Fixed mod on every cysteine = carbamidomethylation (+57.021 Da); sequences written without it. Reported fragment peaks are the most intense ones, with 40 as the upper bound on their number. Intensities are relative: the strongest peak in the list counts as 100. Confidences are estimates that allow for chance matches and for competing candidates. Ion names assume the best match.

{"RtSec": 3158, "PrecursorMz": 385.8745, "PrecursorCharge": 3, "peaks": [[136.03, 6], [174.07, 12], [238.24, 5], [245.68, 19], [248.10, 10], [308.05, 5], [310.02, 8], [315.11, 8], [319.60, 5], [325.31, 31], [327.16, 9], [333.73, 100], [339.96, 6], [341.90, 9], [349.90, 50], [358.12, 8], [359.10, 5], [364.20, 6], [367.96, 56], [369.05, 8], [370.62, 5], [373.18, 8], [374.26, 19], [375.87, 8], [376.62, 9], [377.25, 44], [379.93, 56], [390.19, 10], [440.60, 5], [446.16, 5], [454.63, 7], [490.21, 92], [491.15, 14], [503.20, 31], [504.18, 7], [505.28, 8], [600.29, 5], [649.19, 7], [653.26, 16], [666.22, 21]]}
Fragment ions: y4^2 245.68 | y2 248.10 | y5^2 327.16 | b5^2 333.73 | b3-NH3 373.18 | y3 377.25 | prec-H2O^3 379.93 | b3 or b6^2 390.19 | y7^2 440.60 | b7^2 454.63 | y4 490.21 | y4 isotope 491.15 | b4 503.20 | b4 isotope 504.18 | b8^2 or y8-H2O^2 505.28 | y5 653.26 | b5 666.22
Plausible peptides:
1. KFNLM[+31.9898]LETK	90%
Modified residues: dioxidation on M5 | Molecular formula: C51H86N12O16S | Calculated monoisotopic mass: 1154.6005 Da | Error: +1.0 ppm | Intensity explained: 62% | Bond coverage: 5 of 8 | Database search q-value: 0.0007 | Protein match: Dihydrolipoyl dehydrogenase (lpdA, P0A9P2) | Protein positions: 229-237 | Neutral mass: 1154.602 Da

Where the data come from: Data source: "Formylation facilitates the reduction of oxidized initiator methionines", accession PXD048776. Taxon: Escherichia coli. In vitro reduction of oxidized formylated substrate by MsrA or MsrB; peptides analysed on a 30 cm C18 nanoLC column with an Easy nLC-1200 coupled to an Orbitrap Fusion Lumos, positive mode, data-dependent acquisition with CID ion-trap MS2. Recorded for this sample: method: C18 nanoLC, Orbitrap Fusion Lumos, positive mode, DDA CID. Proteins were proteolysed with trypsin. Fragmentation technique: CID. MS2 resolution: low (0.5 m/z tolerance).